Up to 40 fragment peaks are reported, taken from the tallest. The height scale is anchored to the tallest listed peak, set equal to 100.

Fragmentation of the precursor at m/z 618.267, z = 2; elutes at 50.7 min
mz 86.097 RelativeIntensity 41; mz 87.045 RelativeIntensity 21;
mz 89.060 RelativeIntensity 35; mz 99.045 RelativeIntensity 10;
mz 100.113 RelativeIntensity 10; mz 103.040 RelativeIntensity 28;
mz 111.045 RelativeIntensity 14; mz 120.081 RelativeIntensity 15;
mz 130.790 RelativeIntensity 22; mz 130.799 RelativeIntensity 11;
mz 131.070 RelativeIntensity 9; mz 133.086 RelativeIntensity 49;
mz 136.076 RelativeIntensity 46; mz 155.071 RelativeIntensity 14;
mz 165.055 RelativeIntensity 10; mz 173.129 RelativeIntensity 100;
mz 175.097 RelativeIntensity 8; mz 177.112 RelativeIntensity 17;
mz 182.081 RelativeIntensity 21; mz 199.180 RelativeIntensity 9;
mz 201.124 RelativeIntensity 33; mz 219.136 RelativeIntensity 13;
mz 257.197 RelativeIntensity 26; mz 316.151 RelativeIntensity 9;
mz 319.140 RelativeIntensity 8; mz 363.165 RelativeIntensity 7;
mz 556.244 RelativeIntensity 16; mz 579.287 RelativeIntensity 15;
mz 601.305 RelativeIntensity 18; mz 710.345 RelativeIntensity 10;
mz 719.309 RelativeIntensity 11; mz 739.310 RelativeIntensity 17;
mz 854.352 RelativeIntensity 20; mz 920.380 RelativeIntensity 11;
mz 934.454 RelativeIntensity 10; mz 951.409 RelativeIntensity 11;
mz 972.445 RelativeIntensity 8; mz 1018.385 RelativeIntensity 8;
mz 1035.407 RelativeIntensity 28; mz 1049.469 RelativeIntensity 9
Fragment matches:
mz,ion
182.081,y1
556.244,y4
719.309,y5
920.380,y7
1035.407,y8
201.124,b2
316.151,b3
1018.385,y8-NH3
173.129,a2
86.097,imm(L/I)
136.076,imm(Y)
Interpretation: SLDNSYKMDY (confident)
PTMs: none | Molecular formula: C53H78N12O20S | Calculated mass: 1234.5176 Da | Intensity explained: 42% | Cleavages seen: 5 of 9 | Protein: Caspase-3 (CASP3, P42574) | Neutral mass: 1234.519 Da

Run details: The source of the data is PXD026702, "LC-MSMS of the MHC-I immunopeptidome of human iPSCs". Sample origin: Homo sapiens. The sample: strain: Fibro-iPSC; material: cells; treatment: interferon gamma; dose: 40 ng/mL; time: 72 hours; extract: MHC class I immunoprecipitation (W6/32). The peptides were analyzed without enzymatic digestion. Instrument for these spectra: Q Exactive HF.